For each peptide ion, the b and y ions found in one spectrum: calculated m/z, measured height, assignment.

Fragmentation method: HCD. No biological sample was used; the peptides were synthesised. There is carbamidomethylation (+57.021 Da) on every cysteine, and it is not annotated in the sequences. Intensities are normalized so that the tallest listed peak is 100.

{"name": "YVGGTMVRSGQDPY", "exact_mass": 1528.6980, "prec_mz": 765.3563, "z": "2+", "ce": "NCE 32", "mzs": [182.081, 263.139, 279.134, 320.160, 394.161, 822.374, 864.440, 921.442, 1008.493, 1052.483, 1136.552, 1153.531, 1210.552, 1251.579, 1267.574, 1366.642], "intensities": [7, 25, 100, 5, 11, 13, 4, 12, 2, 12, 10, 9, 7, 48, 80, 5], "ion": ["y1", "b2", "y2", "b3", "y3", "y7", "b8", "y8", "b10", "y9", "b11", "y10", "y11", "b12", "y12", "y13"]}

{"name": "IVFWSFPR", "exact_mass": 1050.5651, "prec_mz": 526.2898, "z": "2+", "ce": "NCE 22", "mzs": [213.160, 272.172, 360.228, 419.240, 420.214, 469.748, 506.272, 546.307, 633.340, 692.352, 839.420, 938.488], "intensities": [48, 3, 10, 6, 40, 2, 29, 3, 1, 28, 100, 7], "ion": ["b2", "y2", "b3", "y3", "y6^2", "y7^2", "y4", "b4", "b5", "y5", "y6", "y7"]}

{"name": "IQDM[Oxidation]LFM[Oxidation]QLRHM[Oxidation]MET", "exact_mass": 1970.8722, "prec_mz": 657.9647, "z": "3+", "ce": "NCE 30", "mzs": [120.066, 242.150, 357.177, 504.212, 527.184, 604.765, 664.243, 678.299, 723.355, 734.841, 808.359, 820.344, 865.872, 929.901, 1061.487, 1208.522], "intensities": [34, 92, 18, 10, 6, 17, 11, 31, 6, 30, 17, 20, 100, 28, 7, 7], "ion": ["y1", "b2", "b3", "b4", "y4", "y9^2", "y5", "y10^2", "b11^2", "y11^2", "y12^2", "y6", "y13^2", "y14^2", "y8", "y9"]}

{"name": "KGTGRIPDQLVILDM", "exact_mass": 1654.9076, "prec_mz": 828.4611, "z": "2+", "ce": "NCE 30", "mzs": [150.058, 265.085, 378.169, 413.233, 477.262, 491.253, 500.294, 533.804, 583.338, 613.378, 639.880, 696.422, 753.936, 825.458, 953.516, 1066.600, 1165.669, 1278.753], "intensities": [4, 11, 5, 2, 9, 4, 3, 51, 100, 6, 68, 19, 26, 9, 4, 7, 14, 6], "ion": ["y1", "y2", "y3", "b8^2", "b9^2", "y4", "b5", "b10^2", "b11^2", "b6", "b12^2", "b13^2", "b14^2", "b8", "b9", "b10", "b11", "b12"]}

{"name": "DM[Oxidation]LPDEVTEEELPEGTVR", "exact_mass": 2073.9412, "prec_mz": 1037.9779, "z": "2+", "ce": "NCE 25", "mzs": [175.119, 263.070, 274.187, 375.235, 376.154, 432.257, 561.299, 588.233, 658.352, 717.276, 771.436, 816.344, 850.405, 900.479, 906.947, 917.392, 1029.521, 1046.435, 1158.564, 1175.477, 1259.611, 1304.520, 1358.680, 1417.604, 1487.722, 1602.749, 1699.802, 1812.886], "intensities": [3, 52, 2, 2, 21, 8, 2, 3, 100, 10, 20, 18, 63, 14, 25, 5, 20, 5, 17, 4, 53, 9, 18, 14, 5, 4, 47, 3], "ion": ["y1", "b2", "y2", "y3", "b3", "y4", "y5", "b5", "y6", "b6", "y7", "b7", "y15^2", "y8", "y16^2", "b8", "y9", "b9", "y10", "b10", "y11", "b11", "y12", "b12", "y13", "y14", "y15", "y16"]}

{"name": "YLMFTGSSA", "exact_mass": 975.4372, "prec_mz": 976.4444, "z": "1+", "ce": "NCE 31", "mzs": [177.087, 264.119, 277.155, 408.195, 422.188, 555.264, 569.257, 656.311], "intensities": [5, 4, 100, 35, 17, 5, 10, 4], "ion": ["y2", "y3", "b2", "b3", "y5", "b4", "y6", "b5"]}

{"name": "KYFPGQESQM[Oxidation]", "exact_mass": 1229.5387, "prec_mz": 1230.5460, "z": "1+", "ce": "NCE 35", "mzs": [166.053, 292.166, 294.112, 381.144, 439.234, 510.186, 536.287, 593.308, 638.245, 695.266, 721.367, 792.319, 850.409, 937.441, 939.388, 1065.500], "intensities": [8, 2, 8, 10, 15, 4, 4, 6, 2, 2, 19, 100, 23, 11, 21, 12], "ion": ["y1", "b2", "y2", "y3", "b3", "y4", "b4", "b5", "y5", "y6", "b6", "y7", "b7", "b8", "y8", "b9"]}

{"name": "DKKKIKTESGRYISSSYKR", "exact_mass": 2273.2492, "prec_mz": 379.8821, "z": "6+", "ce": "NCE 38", "mzs": [175.119, 233.642, 244.129, 277.158, 303.214, 320.674, 364.190, 371.253, 372.224, 424.586, 466.277, 478.940, 500.319, 553.309, 608.825, 613.403, 640.341, 652.341, 716.863, 727.373, 767.386, 840.457, 1003.521], "intensities": [100, 9, 8, 12, 71, 9, 9, 3, 3, 9, 37, 3, 2, 34, 5, 3, 26, 17, 5, 26, 9, 3, 3], "ion": ["y1", "y3^2", "b2", "y4^2", "y2", "y5^2", "y6^2", "b6^2", "b3", "b11^3", "y3", "b12^3", "b4", "y4", "y10^2", "b5", "y5", "y11^2", "y12^2", "y6", "y13^2", "y7", "y8"]}

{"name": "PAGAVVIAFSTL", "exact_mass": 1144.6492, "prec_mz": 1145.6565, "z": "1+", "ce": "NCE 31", "mzs": [169.097, 226.119, 233.150, 297.156, 320.182, 396.224, 495.293, 608.377, 679.414, 826.482, 913.514, 1014.562], "intensities": [4, 13, 2, 53, 1, 100, 93, 35, 29, 10, 3, 1], "ion": ["b2", "b3", "y2", "b4", "y3", "b5", "b6", "b7", "b8", "b9", "b10", "b11"]}

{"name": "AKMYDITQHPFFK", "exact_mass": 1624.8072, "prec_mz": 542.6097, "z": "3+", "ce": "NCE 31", "mzs": [147.113, 200.139, 269.655, 294.181, 305.139, 331.180, 338.184, 412.205, 441.250, 452.737, 476.234, 494.243, 509.279, 538.302, 544.763, 566.793, 593.290, 609.270, 648.325, 666.824, 675.361, 713.845, 722.354, 740.358, 777.892, 803.420, 823.402, 904.468, 951.460, 1017.552, 1088.519, 1132.579, 1295.642], "intensities": [25, 53, 3, 23, 1, 18, 9, 1, 12, 11, 2, 4, 22, 100, 6, 23, 2, 14, 51, 6, 24, 76, 8, 5, 4, 14, 3, 38, 7, 11, 3, 26, 8], "ion": ["y1", "b2", "y4^2", "y2", "b5^2", "b3", "y5^2", "b7^2", "y3", "y7^2", "b8^2", "b4", "y8^2", "y4", "b9^2", "y9^2", "b10^2", "b5", "y10^2", "b11^2", "y5", "y11^2", "b6", "b12^2", "y12^2", "y6", "b7", "y7", "b8", "y8", "b9", "y9", "y10"]}

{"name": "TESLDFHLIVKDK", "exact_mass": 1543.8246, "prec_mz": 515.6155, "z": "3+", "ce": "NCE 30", "mzs": [147.113, 231.098, 262.140, 318.130, 390.235, 426.769, 489.303, 500.303, 557.816, 602.387, 614.358, 657.874, 715.471, 722.396, 852.530, 999.599, 1114.625], "intensities": [11, 38, 12, 3, 9, 6, 8, 17, 18, 11, 15, 100, 14, 14, 9, 4, 6], "ion": ["y1", "b2", "y2", "b3", "y3", "y7^2", "y4", "y8^2", "y9^2", "y5", "y10^2", "y11^2", "y6", "y12^2", "y7", "y8", "y9"]}

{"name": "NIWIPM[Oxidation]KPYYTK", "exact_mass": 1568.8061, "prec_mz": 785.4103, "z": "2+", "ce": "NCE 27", "mzs": [147.113, 228.134, 248.160, 411.224, 414.214, 522.265, 527.298, 578.807, 671.340, 671.847, 728.389, 799.435, 946.470, 1043.523, 1156.607, 1342.686], "intensities": [4, 43, 6, 1, 78, 25, 16, 3, 14, 16, 2, 3, 3, 100, 17, 14], "ion": ["y1", "b2", "y2", "y3", "b3", "y8^2", "b4", "y9^2", "y5", "y10^2", "y11^2", "y6", "y7", "y8", "y9", "y10"]}

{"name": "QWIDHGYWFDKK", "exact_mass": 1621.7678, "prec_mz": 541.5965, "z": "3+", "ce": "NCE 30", "mzs": [138.108, 147.113, 269.155, 275.208, 315.145, 362.195, 390.235, 443.727, 472.237, 537.303, 540.767, 598.280, 654.822, 723.382, 737.337, 738.838, 747.862, 886.446, 900.400, 943.467, 1080.526], "intensities": [2, 46, 5, 100, 2, 10, 18, 2, 8, 56, 59, 71, 87, 45, 2, 15, 15, 16, 2, 42, 3], "ion": ["y2^2", "y1", "y4^2", "y2", "b2", "y5^2", "y3", "y6^2", "y7^2", "y4", "y8^2", "y9^2", "y10^2", "y5", "b6", "b11^2", "y11^2", "y6", "b7", "y7", "y8"]}

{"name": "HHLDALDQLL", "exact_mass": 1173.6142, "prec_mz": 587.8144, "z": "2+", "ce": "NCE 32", "mzs": [132.102, 245.186, 275.125, 287.640, 344.182, 388.209, 401.696, 465.725, 503.236, 574.273, 687.357, 802.384, 930.443], "intensities": [14, 23, 28, 9, 7, 11, 77, 26, 18, 60, 57, 62, 100], "ion": ["y1", "y2", "b2", "b5^2", "b6^2", "b3", "b7^2", "b8^2", "b4", "b5", "b6", "b7", "b8"]}